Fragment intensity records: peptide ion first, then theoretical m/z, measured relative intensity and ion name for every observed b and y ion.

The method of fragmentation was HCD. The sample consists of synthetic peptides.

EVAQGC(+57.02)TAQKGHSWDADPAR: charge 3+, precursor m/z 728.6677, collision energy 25
pico 229.1183 intens. 13 (b2)
pico 300.1554 intens. 8 (b3)
pico 343.2088 intens. 85 (y3)
pico 529.2729 intens. 8 (y5)
pico 620.2969 intens. 10 (y11++)
pico 634.2960 intens. 13 (b12++)
pico 644.2998 intens. 13 (y6)
pico 770.3686 intens. 9 (y14++)
pico 828.3652 intens. 10 (b15++)
pico 830.3792 intens. 15 (y7)
pico 850.3839 intens. 16 (y15++)
pico 878.8947 intens. 82 (y16++)
pico 917.4112 intens. 17 (y8)
pico 921.3972 intens. 100 (b17++)
pico 942.9240 intens. 25 (y17++)
pico 969.9236 intens. 11 (b18++)
pico 978.4425 intens. 67 (y18++)

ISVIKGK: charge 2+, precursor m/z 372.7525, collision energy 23
pico 147.1128 intens. 22 (y1)
pico 201.1234 intens. 23 (b2)
pico 204.1343 intens. 3 (y2)
pico 272.6945 intens. 6 (y5++)
pico 300.1918 intens. 3 (b3)
pico 316.2105 intens. 9 (y6++)
pico 332.2292 intens. 8 (y3)
pico 445.3133 intens. 23 (y4)
pico 544.3817 intens. 51 (y5)
pico 631.4138 intens. 100 (y6)

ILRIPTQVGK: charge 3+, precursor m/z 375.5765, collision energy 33
pico 147.1128 intens. 33 (y1)
pico 192.1419 intens. 3 (b3++)
pico 204.1343 intens. 100 (y2)
pico 216.1343 intens. 1 (y4++)
pico 227.1754 intens. 5 (b2)
pico 248.6839 intens. 4 (b4++)
pico 297.2103 intens. 5 (b5++)
pico 303.2027 intens. 41 (y3)
pico 315.1845 intens. 2 (y6++)
pico 383.2765 intens. 70 (b3)
pico 431.2613 intens. 7 (y4)
pico 449.7771 intens. 13 (y8++)
pico 496.3606 intens. 33 (b4)
pico 506.3191 intens. 37 (y9++)
pico 532.3090 intens. 10 (y5)
pico 629.3617 intens. 11 (y6)
pico 694.4610 intens. 7 (b6)
pico 742.4457 intens. 2 (y7)
pico 822.5196 intens. 5 (b7)

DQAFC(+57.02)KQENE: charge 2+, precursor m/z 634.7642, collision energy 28
pico 148.0604 intens. 13 (y1)
pico 244.0928 intens. 100 (b2)
pico 262.1034 intens. 17 (y2)
pico 315.1299 intens. 46 (b3)
pico 391.1460 intens. 2 (y3)
pico 439.6949 intens. 1 (b7++)
pico 462.1983 intens. 7 (b4)
pico 477.7029 intens. 1 (y7++)
pico 504.2162 intens. 4 (b8++)
pico 519.2045 intens. 3 (y4)
pico 561.2377 intens. 2 (b9++)
pico 622.2290 intens. 4 (b5)
pico 647.2995 intens. 14 (y5)
pico 750.3239 intens. 3 (b6)
pico 807.3301 intens. 29 (y6)
pico 878.3825 intens. 14 (b7)
pico 954.3986 intens. 26 (y7)
pico 1007.4251 intens. 17 (b8)
pico 1025.4357 intens. 32 (y8)
pico 1121.4680 intens. 2 (b9)

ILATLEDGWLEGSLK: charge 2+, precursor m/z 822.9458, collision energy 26
pico 147.1128 intens. 7 (y1)
pico 227.1754 intens. 83 (b2)
pico 260.1969 intens. 7 (y2)
pico 298.2125 intens. 34 (b3)
pico 347.2289 intens. 5 (y3)
pico 399.2602 intens. 39 (b4)
pico 404.2504 intens. 26 (y4)
pico 512.3442 intens. 17 (b5)
pico 533.2930 intens. 22 (y5)
pico 623.8193 intens. 7 (y11++)
pico 641.3868 intens. 8 (b6)
pico 646.3770 intens. 22 (y6)
pico 674.3432 intens. 10 (y12++)
pico 709.8618 intens. 22 (y13++)
pico 756.4138 intens. 10 (b7)
pico 766.4037 intens. 10 (y14++)
pico 813.4352 intens. 4 (b8)
pico 832.4564 intens. 10 (y7)
pico 889.4778 intens. 39 (y8)
pico 999.5146 intens. 6 (b9)
pico 1004.5048 intens. 61 (y9)
pico 1112.5986 intens. 3 (b10)
pico 1133.5474 intens. 100 (y10)
pico 1241.6412 intens. 3 (b11)
pico 1246.6313 intens. 47 (y11)
pico 1347.6791 intens. 46 (y12)
pico 1418.7162 intens. 65 (y13)
pico 1531.8003 intens. 3 (y14)

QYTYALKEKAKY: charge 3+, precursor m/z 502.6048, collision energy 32
pico 182.0812 intens. 94 (y1)
pico 292.1292 intens. 10 (b2)
pico 310.1761 intens. 26 (y2)
pico 381.2133 intens. 13 (y3)
pico 383.7265 intens. 27 (y6++)
pico 440.2686 intens. 38 (y7++)
pico 475.7871 intens. 100 (y8++)
pico 509.3082 intens. 16 (y4)
pico 557.3188 intens. 83 (y9++)
pico 607.8426 intens. 83 (y10++)
pico 638.3508 intens. 48 (y5)
pico 662.8666 intens. 32 (b11++)
pico 689.3743 intens. 13 (y11++)
pico 766.4457 intens. 34 (y6)
pico 879.5298 intens. 15 (y7)
pico 950.5670 intens. 15 (y8)

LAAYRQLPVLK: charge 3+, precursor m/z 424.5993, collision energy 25
pico 147.1128 intens. 6 (y1)
pico 185.1284 intens. 11 (b2)
pico 260.1969 intens. 6 (y2)
pico 456.3181 intens. 6 (y4)
pico 508.8162 intens. 6 (y8++)
pico 544.3348 intens. 86 (y9++)
pico 579.8533 intens. 100 (y10++)
pico 703.3886 intens. 3 (b6)
pico 1012.5938 intens. 3 (b9)

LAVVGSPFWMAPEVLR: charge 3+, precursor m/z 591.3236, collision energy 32
pico 175.1190 intens. 11 (y1)
pico 185.1284 intens. 29 (b2)
pico 284.1969 intens. 13 (b3)
pico 288.2030 intens. 3 (y2)
pico 307.1870 intens. 41 (y5++)
pico 342.7056 intens. 4 (y6++)
pico 383.2653 intens. 4 (b4)
pico 387.2714 intens. 11 (y3)
pico 516.3140 intens. 12 (y4)
pico 613.3668 intens. 100 (y5)
pico 624.3715 intens. 1 (b7)
pico 684.4039 intens. 46 (y6)
pico 771.4399 intens. 9 (b8)
pico 815.4444 intens. 35 (y7)
pico 1001.5237 intens. 19 (y8)
pico 1148.5922 intens. 7 (y9)